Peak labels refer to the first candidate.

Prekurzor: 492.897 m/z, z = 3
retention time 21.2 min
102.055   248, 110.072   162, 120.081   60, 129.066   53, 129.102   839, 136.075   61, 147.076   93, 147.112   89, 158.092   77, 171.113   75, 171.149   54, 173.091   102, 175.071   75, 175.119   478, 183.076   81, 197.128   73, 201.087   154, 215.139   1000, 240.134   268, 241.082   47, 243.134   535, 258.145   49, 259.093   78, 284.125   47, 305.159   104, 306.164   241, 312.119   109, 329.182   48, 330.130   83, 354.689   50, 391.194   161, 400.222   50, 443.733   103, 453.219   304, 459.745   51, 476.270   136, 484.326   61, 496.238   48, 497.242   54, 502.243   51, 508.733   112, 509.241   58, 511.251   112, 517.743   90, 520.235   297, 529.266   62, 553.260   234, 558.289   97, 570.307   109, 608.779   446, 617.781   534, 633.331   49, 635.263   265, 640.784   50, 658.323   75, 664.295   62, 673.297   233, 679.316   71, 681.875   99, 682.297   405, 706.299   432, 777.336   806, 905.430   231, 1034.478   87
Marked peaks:
  175.119 y1
  391.194 y3
  520.235 y4
  635.263 y5
  706.299 y6
  777.336 y7
  905.430 y8
  453.219 y8(2+)
  1034.478 y9
  517.743 y9(2+)
  553.260 y10(2+)
  617.781 y11(2+)
  682.297 y12(2+)
  243.134 b2
  158.092 y1-17
  508.733 y9-18(2+)
  608.779 y11-18(2+)
  673.297 y12-18(2+)
  215.139 a2
  173.091 int EA-28
  183.076 int EA-18
  201.087 int EA
  240.134 int EK-18
  241.082 int EE-18
  258.145 int EK
  259.093 int EE
  312.119 int EEA-18
  329.182 int AEK
  330.130 int EEA
  400.222 int AEKA
  102.055 imm. E
Possible sequences:
1. LEEAEKAADESER (confidence 0.99)
PTMs: none
Theoretical neutral mass: 1475.6740 Da
Share of listed intensity explained: 70%
Backbone bonds with an ion: 11 of 12
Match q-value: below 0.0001
Observed mass: 1475.669 Da

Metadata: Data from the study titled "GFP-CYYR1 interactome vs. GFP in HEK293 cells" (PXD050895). organism=Homo sapiens. Sample details: strain: HEK293; material: cell lysate; extract: GFP-Trap affinity pull-down. Enzymatic digestion was performed using trypsin. Tandem mass spectra were obtained on Q Exactive HF-X by means of HCD fragmentation.